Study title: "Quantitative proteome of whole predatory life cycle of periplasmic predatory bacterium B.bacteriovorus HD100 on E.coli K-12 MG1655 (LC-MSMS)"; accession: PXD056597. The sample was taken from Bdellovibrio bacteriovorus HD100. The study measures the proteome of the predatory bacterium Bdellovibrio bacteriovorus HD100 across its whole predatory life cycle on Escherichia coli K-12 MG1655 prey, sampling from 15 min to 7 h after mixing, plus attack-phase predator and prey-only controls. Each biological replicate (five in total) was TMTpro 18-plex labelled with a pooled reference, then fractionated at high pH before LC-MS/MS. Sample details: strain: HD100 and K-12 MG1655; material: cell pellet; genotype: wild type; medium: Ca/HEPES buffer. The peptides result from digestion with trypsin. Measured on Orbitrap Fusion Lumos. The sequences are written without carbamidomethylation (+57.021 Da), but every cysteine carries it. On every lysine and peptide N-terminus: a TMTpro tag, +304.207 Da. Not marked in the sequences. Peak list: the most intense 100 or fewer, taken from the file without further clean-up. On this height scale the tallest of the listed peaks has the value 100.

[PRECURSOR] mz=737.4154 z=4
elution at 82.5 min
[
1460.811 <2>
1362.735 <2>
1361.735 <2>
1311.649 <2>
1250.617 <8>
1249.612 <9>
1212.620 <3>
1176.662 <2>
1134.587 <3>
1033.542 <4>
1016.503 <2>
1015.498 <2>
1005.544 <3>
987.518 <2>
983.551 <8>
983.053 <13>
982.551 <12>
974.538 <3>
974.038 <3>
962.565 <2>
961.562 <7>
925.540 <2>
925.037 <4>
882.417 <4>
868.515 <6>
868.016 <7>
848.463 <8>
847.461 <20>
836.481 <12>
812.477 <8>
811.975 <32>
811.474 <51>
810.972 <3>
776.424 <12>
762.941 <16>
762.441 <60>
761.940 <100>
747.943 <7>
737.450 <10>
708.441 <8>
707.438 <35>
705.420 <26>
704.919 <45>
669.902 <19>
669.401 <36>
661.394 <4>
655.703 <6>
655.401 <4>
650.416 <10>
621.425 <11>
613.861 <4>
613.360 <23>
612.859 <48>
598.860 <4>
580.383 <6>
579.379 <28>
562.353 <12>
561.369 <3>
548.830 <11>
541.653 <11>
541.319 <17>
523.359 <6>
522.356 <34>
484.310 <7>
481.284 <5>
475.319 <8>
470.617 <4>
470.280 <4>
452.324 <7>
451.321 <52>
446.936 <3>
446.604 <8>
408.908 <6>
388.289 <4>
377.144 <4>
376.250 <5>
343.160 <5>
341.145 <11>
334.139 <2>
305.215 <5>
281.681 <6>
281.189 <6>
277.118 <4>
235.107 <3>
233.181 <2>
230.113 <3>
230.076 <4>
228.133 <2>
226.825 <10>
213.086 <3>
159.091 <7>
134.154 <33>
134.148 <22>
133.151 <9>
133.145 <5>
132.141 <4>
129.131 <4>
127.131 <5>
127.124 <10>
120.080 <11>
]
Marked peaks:
451.321	y1
579.379	y2
650.416	y3
707.438	y4
836.481	y5
1212.620	y8
484.310	b3(2+)
548.830	b4(2+)
612.859	b5(2+)
669.401	b6(2+)
704.919	b7(2+)
761.940	b8(2+)
811.474	b9(2+)
868.016	b10(2+)
925.037	b11(2+)
982.551	b12(2+)
561.369	y2-18
562.353	y2-17
281.681	y2-17(2+)
974.038	b12-17(2+)
228.133	internal LN
230.076	internal ND
277.118	internal FE
334.139	internal FEG
343.160	internal LND
377.144	internal NDF
120.080	F immonium
305.215	cleaved tag
127.124	reporter ion
127.131	reporter ion
129.131	reporter ion
132.141	reporter ion
133.145	reporter ion
133.151	reporter ion
134.148	reporter ion
134.154	reporter ion
452.324	y1 isotope
580.383	y2 isotope
613.360	b5(2+) isotope
613.861	b5(2+) 2nd isotope
669.902	b6(2+) isotope
705.420	b7(2+) isotope
708.441	y4 isotope
762.441	b8(2+) isotope
762.941	b8(2+) 2nd isotope
811.975	b9(2+) isotope
812.477	b9(2+) 2nd isotope
868.515	b10(2+) isotope
925.540	b11(2+) isotope
974.538	b12-17(2+) isotope
983.053	b12(2+) isotope
983.551	b12(2+) 2nd isotope
Call: KTEEQLANVLNDFEGAQK (prob. 0.99)
PTMs: only the fixed ones
Elemental formula: C111[13C]21H215N27[15N]6O41
Calculated mass: 2945.6280 Da
Intensity explained: 74%
Cleavages seen: 15 of 17
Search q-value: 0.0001
From protein: Chromosome partition protein Smc (smc, Q6MNS9)
Protein's organism: Bdellovibrio bacteriovorus
Precursor neutral mass: 2945.632 Da
Probable co-eluting peptide: AVWDAWTDPDQVAK [z=3] - b2 475.319, y2 522.356, y3 621.425, b4 776.424, b5 847.461, y6 961.562, b6 1033.542, b7 1134.587, b8 1249.612